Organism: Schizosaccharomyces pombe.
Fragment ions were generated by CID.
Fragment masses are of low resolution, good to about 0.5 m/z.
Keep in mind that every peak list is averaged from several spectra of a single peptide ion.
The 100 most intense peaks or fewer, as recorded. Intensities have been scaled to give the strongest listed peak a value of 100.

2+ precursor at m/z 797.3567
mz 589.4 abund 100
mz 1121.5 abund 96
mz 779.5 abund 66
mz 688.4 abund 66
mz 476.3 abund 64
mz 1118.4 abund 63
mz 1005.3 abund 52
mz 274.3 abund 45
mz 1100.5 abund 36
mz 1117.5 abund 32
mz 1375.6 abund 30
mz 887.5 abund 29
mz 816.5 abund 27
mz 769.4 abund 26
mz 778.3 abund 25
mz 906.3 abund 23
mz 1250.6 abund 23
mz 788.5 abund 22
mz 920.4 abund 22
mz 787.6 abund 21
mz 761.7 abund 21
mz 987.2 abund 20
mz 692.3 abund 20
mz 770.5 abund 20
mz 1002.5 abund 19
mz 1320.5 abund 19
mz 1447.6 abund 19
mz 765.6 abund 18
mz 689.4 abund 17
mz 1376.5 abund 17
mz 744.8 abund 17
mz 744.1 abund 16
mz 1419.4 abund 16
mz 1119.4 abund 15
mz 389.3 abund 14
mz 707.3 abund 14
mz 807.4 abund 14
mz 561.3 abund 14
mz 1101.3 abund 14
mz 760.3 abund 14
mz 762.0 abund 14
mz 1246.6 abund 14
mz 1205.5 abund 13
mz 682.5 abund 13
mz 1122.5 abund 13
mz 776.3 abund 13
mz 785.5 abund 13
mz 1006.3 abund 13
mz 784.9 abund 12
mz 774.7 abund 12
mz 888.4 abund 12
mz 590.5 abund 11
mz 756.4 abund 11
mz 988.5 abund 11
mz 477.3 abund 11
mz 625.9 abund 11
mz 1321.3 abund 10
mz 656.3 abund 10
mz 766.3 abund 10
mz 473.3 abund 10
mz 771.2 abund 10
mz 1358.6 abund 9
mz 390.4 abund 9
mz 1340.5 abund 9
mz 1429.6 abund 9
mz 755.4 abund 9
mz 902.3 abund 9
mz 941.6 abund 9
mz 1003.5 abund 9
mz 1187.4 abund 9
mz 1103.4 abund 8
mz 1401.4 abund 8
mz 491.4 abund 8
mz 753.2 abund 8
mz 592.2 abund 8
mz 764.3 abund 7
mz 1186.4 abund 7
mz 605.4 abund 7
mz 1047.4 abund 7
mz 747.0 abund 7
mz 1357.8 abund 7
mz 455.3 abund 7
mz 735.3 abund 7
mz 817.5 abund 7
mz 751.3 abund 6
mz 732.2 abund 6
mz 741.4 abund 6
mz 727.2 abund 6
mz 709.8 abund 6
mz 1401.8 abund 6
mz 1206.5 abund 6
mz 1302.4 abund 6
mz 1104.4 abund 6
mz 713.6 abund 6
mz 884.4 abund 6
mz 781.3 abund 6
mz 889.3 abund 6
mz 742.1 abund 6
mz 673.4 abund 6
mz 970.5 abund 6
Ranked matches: {"AM(+15.99)EEDDAQVLSDVR": 0.99}
Modified residues: oxidation on M2; Molecular formula: C63H104N18O28S; Share of listed intensity explained: 51%; Source protein: Putative glutamine-dependent NAD(+) synthetase (SPCC553.02, O74940); Protein positions: 381-394; Order taken from the database: V13-R14
Explained peaks: 274.3 y2, 389.3 y3, 476.3 y4, 589.4 y5, 688.4 y6, 816.5 y7, 887.5 y8, 1002.5 y9, 1117.5 y10, 1246.6 y11, 1375.6 y12, 762.0 y13++, 592.2 b5, 707.3 b6, 778.3 b7, 906.3 b8, 1005.3 b9, 1118.4 b10, 1205.5 b11, 1320.5 b12, 1358.6 y12-NH3, 760.3 b7-H2O, 1187.4 b11-H2O, 1302.4 b12-H2O, 1100.5 b10-H2O or y10-NH3, 788.5 parent-H2O++, 590.5 y5 isotope, 689.4 y6 isotope, 817.5 y7 isotope, 888.4 y8 isotope, 1003.5 y9 isotope, 1006.3 b9 isotope, 1119.4 b10 isotope, 1206.5 b11 isotope, 1321.3 b12 isotope, 1376.5 y12 isotope